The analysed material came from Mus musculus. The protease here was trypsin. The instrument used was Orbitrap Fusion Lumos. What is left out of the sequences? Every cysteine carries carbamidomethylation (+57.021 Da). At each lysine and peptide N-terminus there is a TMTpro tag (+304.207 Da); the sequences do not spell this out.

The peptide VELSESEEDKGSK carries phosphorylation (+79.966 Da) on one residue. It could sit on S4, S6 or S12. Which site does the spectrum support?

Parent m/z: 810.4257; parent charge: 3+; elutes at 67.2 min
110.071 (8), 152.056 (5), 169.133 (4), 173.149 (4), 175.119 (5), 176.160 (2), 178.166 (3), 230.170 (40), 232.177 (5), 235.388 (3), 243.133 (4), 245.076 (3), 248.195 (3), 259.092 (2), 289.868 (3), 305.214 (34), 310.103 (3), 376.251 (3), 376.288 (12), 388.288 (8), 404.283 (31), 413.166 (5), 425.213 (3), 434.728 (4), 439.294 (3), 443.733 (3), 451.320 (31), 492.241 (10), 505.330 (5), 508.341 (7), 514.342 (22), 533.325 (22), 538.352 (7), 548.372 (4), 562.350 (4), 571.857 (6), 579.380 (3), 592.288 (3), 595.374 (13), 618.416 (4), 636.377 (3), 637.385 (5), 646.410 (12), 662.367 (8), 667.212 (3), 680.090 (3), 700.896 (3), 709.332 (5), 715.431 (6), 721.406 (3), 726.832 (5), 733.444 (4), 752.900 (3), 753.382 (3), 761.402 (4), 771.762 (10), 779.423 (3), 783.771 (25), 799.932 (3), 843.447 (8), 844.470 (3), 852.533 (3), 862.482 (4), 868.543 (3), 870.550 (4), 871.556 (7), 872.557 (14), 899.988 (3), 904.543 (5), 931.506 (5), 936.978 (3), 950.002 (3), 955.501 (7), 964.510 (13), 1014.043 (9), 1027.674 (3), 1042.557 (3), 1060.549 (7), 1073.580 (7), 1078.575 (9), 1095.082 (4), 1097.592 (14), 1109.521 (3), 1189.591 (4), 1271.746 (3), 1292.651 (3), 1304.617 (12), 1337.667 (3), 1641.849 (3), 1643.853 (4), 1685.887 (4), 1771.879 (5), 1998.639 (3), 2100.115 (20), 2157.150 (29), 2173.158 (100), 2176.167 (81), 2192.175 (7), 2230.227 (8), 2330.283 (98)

S6 bears the modification, and the peptide is VELSES(+79.97)EEDKGSK. Ion evidence (b(4) at 733.444 and b(5) at 862.482) fits S6, not S4. Checked against y(4)(2+) at 514.342, y(2) at 538.352 and y(3) at 595.374: S6 fits, no fit for S12.

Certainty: secure
Matched peaks: {"y(1)": 451.320, "y(2)": 538.352, "y(3)": 595.374, "y(4)": 1027.674, "y(4)(2+)": 514.342, "y(5)(2+)": 571.857, "y(6)": 1271.746, "y(6)(2+)": 636.377, "y(7)(2+)": 700.896, "b(1)": 404.283, "b(2)": 533.325, "b(3)": 646.410, "b(4)": 733.444, "b(5)": 862.482, "y(9)-98(2+)": 799.932, "y(10)-98": 1685.887, "y(10)-98(2+)": 843.447, "y(11)-98(2+)": 899.988, "y(12)-98(2+)": 964.510, "b(4)-18": 715.431, "b(5)-18": 844.470, "b(6)-98": 931.506, "b(7)-98": 1060.549, "b(8)-98": 1189.591, "b(9)-98": 1304.617, "a(1)": 376.288, "a(2)": 505.330, "a(3)": 618.416, "tag ion": 305.214}